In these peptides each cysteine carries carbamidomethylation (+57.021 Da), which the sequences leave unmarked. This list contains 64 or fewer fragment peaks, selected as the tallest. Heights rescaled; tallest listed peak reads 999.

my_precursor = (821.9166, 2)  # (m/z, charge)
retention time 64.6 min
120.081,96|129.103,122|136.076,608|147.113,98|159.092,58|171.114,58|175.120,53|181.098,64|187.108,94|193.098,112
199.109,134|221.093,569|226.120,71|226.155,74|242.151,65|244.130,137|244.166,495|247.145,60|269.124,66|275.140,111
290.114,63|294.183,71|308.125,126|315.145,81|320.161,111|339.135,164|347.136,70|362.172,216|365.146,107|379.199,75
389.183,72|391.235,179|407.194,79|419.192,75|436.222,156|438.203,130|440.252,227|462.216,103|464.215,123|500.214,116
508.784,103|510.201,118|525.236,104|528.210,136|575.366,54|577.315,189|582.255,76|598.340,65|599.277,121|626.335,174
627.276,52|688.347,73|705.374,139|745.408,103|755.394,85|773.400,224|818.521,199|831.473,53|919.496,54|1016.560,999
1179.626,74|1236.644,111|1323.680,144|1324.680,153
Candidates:
  YGVSGYPTIQWFPK [confident]
Modifications: none; Elemental formula: C81H111N17O20; Mass error: -0.3 ppm; Bond coverage: 10 of 13; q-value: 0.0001; Precursor neutral mass: 1641.819 Da
Marked peaks: imm F (120.081); y1-H2O (129.103); imm Y (136.076); y1 (147.113); imm W (159.092); internal PT-CO (171.114); internal PT-H2O (181.098); internal VS (187.108); a2 (193.098); internal PT (199.109); b2 (221.093); internal GVS-H2O (226.120); y2-H2O (226.155); internal IQ (242.151); internal GVS (244.130); y2 (244.166); internal SGY-H2O (290.114); internal SGY (308.125); internal QW (315.145); b3 (320.161); internal YPT (362.172); a4 (379.199); b4-H2O (389.183); y3 (391.235); b4 (407.194); internal GYPT (419.192); a5 (436.222); internal PTIQ (440.252); internal QWF (462.216); b5 (464.215); y8++ (508.784); y4 (577.315); internal PTIQW (626.335); b6 (627.276); y5-NH3 (688.347); y5 (705.374); internal PTIQWF (773.400); y8 (1016.560); y9 (1179.626); y10 (1236.644); y11 (1323.680); y11 M+1 (1324.680)

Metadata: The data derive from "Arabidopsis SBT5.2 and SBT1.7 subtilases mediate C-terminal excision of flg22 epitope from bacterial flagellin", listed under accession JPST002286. Sample conditions: organism: Arabidopsis thaliana; strain: Columbia; material: submerged culture medium; genotype: wild type; medium: B5 liquid medium with 1% sucrose; extract: Lys-C/trypsin digest. Digestion protease: trypsin. Note that the data were acquired on Q Exactive with HCD fragmentation.